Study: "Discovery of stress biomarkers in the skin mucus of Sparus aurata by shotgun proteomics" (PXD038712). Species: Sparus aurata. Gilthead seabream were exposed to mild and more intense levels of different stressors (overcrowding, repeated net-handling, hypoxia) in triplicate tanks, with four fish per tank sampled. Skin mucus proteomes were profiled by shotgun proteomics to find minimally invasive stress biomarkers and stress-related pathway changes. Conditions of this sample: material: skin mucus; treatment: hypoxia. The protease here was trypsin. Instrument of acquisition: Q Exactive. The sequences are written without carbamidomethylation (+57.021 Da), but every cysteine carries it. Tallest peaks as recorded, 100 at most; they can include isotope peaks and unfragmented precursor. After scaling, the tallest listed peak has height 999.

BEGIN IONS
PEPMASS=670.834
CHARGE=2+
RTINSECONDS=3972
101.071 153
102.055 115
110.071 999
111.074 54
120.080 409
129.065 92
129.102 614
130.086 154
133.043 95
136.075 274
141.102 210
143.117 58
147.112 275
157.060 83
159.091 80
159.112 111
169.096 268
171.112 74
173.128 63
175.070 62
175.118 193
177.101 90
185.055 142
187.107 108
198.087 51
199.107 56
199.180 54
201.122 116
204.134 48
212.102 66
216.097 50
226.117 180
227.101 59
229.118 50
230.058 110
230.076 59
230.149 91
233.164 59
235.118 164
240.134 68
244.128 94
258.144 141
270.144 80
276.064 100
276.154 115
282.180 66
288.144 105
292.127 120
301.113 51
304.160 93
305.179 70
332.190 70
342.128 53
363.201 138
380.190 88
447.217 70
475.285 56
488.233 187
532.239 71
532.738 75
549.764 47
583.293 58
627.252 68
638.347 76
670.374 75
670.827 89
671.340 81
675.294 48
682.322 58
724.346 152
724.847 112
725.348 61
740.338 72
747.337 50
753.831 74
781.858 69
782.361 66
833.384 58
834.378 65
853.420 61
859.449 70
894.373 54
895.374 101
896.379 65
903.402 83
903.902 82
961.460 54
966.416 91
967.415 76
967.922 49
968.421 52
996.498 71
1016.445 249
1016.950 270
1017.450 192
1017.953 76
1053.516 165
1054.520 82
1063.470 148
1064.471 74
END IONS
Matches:
1) SSLGGSVDYGLTGK [high, 90%]
Mods: none | Bonds covered: 8 of 13 | From protein: Complex I assembly factor ACAD9, mitochondrial (ACAD9, A0A671WD65) | Location: 483-496 | Taxon: Sparus aurata | Precursor neutral mass: 1339.653 Da | Residues whose order the peaks leave open: G5-D8, G10-L11
Annotation:
m/z 147.112: y1
m/z 204.134: y2
m/z 305.179: y3
m/z 475.285: y5
m/z 638.347: y6
m/z 996.498: y10
m/z 1053.516: y11
m/z 175.070: b2
m/z 129.102: y1-H2O
m/z 130.086: y1-NH3
m/z 187.107: y2-NH3
m/z 157.060: b2-H2O
m/z 270.144: b3-H2O
m/z 136.075: immonium Y
m/z 1054.520: y11 13C